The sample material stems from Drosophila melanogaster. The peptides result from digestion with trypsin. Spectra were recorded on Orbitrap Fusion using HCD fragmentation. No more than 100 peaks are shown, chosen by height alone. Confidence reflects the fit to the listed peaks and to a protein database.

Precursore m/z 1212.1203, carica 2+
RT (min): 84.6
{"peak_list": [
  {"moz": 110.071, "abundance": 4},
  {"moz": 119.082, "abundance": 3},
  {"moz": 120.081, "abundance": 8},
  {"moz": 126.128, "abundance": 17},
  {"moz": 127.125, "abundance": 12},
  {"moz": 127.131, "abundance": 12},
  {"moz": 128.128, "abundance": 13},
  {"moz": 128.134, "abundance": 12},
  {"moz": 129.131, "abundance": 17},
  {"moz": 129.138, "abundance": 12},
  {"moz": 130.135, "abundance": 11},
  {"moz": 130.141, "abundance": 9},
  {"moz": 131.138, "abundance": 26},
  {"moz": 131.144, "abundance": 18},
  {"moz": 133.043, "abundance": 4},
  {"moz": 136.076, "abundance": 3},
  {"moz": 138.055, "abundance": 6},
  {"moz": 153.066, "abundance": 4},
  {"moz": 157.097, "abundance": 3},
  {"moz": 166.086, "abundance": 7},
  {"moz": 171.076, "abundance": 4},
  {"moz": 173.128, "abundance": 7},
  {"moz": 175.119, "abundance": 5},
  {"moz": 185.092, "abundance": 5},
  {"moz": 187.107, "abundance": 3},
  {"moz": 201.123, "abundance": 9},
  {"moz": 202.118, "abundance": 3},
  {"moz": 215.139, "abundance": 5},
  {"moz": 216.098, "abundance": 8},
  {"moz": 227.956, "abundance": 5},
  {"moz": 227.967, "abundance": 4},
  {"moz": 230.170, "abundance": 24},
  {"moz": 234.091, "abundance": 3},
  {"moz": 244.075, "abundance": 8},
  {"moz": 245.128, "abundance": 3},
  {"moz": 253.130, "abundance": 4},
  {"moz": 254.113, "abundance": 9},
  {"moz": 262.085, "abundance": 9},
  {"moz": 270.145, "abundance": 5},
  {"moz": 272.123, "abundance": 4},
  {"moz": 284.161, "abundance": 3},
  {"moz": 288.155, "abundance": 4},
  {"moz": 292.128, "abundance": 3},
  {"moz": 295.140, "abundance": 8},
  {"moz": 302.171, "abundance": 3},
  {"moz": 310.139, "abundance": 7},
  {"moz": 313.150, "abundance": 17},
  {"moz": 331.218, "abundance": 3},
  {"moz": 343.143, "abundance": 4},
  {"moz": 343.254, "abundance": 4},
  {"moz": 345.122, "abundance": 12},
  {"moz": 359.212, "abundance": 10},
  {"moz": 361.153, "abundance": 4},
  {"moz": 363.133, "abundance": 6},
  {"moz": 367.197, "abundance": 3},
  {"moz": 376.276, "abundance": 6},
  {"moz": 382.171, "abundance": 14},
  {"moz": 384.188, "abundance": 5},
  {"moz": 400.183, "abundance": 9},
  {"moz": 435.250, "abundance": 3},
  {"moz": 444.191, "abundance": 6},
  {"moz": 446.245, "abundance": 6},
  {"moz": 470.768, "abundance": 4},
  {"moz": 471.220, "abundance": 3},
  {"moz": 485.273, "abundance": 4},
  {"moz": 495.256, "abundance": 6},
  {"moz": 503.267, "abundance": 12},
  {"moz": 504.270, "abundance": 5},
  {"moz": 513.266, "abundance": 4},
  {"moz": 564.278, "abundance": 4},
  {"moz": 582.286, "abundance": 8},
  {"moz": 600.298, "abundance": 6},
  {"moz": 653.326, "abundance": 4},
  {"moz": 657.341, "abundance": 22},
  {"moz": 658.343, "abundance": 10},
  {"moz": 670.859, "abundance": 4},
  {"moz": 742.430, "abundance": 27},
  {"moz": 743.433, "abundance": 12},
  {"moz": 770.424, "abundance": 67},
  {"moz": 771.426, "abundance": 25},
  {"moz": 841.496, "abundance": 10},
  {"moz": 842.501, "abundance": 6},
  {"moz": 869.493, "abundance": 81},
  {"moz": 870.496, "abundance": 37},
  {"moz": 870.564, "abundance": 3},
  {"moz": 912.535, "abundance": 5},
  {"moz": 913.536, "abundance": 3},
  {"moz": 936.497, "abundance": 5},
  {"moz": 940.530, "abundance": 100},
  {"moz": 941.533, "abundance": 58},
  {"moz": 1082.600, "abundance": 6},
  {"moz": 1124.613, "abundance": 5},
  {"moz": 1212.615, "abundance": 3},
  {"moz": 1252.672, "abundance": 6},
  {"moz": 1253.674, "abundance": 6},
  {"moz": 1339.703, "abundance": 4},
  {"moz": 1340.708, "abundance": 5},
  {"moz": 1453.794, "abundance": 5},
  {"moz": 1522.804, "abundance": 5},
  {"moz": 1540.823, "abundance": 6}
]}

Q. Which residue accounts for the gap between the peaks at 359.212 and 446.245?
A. The spacing comes out at 87.033. That corresponds to serine (S), residue mass 87.032.

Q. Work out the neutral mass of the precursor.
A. 2422.226 Da [(m/z − 1.00728) × 2].

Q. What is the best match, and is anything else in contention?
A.
- [+229.1629]-ESGPGLVAPSQSLSITC[+57.0215]TVSGF [99%]

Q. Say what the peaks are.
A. 166.086 = y1; 310.139 = y3; 359.212 = b1; 446.245 = b2; 503.267 = b3; 657.341 = b5; 770.424 = b6; 869.493 = b7; 940.530 = b8; 1124.613 = b10; 1252.672 = b11; 1339.703 = b12; 292.128 = y3-H2O; 1522.804 = b14-NH3; 331.218 = a1; 742.430 = a6; 841.496 = a7; 912.535 = a8; 157.097 = int. PS-CO; 173.128 = int. SL-CO; 185.092 = int. PS; 187.107 = int. VS; 201.123 = int. SL; 215.139 = int. IT; 216.098 = int. SQ; 234.091 = int. TC[+57.0215]-CO; 244.075 = int. TC[+57.0215]-H2O; 262.085 = int. TC[+57.0215]; 270.145 = int. SLS-H2O; 284.161 = int. SIT-H2O; 288.155 = int. SLS; 295.140 = int. PSQ-H2O; 302.171 = int. SIT; 313.150 = int. PSQ; 343.143 = int. C[+57.0215]TV-H2O; 345.122 = int. TC[+57.0215]T-H2O; 361.153 = int. C[+57.0215]TV; 363.133 = int. TC[+57.0215]T; 384.188 = int. APSQ; 400.183 = int. PSQS; 513.266 = int. PSQSL; 600.298 = int. PSQSLS; 120.081 = immonium F; 133.043 = immonium C(cam); 230.170 = tag ion; 126.128 = reporter ion; 127.125 = reporter ion; 127.131 = reporter ion; 128.128 = reporter ion; 128.134 = reporter ion; 129.131 = reporter ion; 129.138 = reporter ion; 130.135 = reporter ion; 130.141 = reporter ion; 131.138 = reporter ion; 131.144 = reporter ion; 504.270 = b3 M+1; 658.343 = b5 M+1; 743.433 = a6 M+1; 771.426 = b6 M+1; 842.501 = a7 M+1; 870.496 = b7 M+1; 913.536 = a8 M+1; 941.533 = b8 M+1; 1253.674 = b11 M+1; 1340.708 = b12 M+1

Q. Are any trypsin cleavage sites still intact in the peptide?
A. Missed cleavages: none.

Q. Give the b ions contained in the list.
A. b1, b2, b3, b5, b6, b7, b8, b10, b11 and b12.

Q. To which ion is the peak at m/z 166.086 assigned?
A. m/z: 166.086 | Ion: y1 | Description: the last residue (F), charge 1+